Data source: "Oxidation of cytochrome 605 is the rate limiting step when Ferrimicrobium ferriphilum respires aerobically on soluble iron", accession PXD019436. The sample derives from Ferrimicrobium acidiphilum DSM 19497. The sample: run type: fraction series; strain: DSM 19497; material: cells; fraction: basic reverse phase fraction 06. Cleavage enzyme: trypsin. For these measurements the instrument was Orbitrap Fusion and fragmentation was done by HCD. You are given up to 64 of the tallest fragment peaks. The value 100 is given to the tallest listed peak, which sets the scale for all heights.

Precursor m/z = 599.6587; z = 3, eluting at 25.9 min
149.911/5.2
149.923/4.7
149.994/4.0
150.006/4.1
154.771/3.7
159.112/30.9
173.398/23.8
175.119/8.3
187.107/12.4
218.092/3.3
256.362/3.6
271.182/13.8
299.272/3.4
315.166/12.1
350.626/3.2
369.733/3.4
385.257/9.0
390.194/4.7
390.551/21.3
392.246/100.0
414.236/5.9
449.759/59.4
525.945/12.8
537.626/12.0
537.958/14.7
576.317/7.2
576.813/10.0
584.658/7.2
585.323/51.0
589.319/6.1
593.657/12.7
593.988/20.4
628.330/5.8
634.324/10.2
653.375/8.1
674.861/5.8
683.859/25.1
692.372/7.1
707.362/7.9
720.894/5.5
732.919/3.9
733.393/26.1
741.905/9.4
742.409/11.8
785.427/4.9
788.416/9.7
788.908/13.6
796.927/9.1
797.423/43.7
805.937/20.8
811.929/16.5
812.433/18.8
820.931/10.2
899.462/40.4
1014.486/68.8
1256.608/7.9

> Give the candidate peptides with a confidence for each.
{"SVQVVDRDDLERPLR": "confident"}

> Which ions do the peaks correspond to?
a(2)+ 159.112, y(1)+ 175.119, b(2)+ 187.107, y(4)++ 271.182, b(3)+ 315.166, y(3)+ 385.257, y(6)++ 392.246, b(4)+ 414.236, y(7)++ 449.759, y(13)+++ 537.626, y(13)+++ isotope 537.958, y(9)-H2O++ 576.317, y(9)-NH3++ 576.813, y(9)++ 585.323, precursor-H2O+++ 593.657, precursor-NH3+++ 593.988, b(6)+ 628.330, y(10)-NH3++ 634.324, y(5)-NH3+ 653.375, y(11)-NH3++ 683.859, y(11)++ 692.372, y(12)-NH3++ 733.393, y(12)++ 741.905, y(12)++ isotope 742.409, y(13)-H2O++ 796.927, y(13)-NH3++ 797.423, y(13)++ 805.937, b(14)++ 811.929, b(14)++ isotope 812.433, b(8)+ 899.462, b(9)+ 1014.486, b(11)+ 1256.608